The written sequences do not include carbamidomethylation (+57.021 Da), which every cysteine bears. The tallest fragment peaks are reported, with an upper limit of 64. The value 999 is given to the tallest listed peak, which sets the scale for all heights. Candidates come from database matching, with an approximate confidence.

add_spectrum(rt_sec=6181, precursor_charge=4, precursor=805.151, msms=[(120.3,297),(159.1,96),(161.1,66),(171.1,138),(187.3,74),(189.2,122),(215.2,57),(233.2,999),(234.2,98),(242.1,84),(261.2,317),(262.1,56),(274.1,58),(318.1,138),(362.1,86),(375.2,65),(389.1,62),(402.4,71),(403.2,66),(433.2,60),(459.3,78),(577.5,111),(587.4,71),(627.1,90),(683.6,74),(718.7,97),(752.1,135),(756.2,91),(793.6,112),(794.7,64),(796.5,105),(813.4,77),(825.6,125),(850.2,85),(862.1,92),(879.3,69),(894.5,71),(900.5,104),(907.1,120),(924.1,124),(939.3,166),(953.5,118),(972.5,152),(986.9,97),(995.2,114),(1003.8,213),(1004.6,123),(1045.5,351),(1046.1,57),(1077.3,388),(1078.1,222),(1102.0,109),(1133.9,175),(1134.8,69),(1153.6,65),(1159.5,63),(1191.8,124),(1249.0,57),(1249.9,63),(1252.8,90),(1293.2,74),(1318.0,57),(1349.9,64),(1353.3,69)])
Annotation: y4 (402.4), y5 (459.3), y7 (587.4), y9 (813.4), y12 (1153.6), y12++ (577.5), y13 (1252.8), y13++ (627.1), y14++ (683.6), y15++ (752.1), y16++ (825.6), y18++ (939.3), y19++ (1003.8), y20++ (1077.3), y20+++ (718.7), y21++ (1133.9), y21+++ (756.2), y23++ (1249.0), y24+++ (862.1), y25++ (1349.9), y25+++ (900.5), y26+++ (924.1), y28+++ (986.9), b2 (261.2), b3 (362.1), a2 (233.2), y9-NH3 or b21-H2O+++ (796.5)
Assignment: FITSADSDDLFENIM(ox)HLVLARPEGAGPGTK
Est. probability: 0.99
Not ruled out: nothing close
Mods: oxidation on M15
Elemental formula: C141H221N37O47S
Theoretical neutral mass: 3216.5761 Da
Matched intensity: 52%
Cleavages seen: 19 of 29
Organism: Mycolicibacterium smegmatis
Neutral mass: 3216.575 Da

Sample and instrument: The origin of the sample is Mycolicibacterium smegmatis. Sample conditions: material: whole cells; medium: Middlebrook 7H9; time: mid-exponential phase (OD600 0.8); genotype: nagA deletion mutant. Proteins were digested with trypsin. The spectra were recorded on Orbitrap Fusion. The fragment scans are low resolution (about ±0.5 m/z).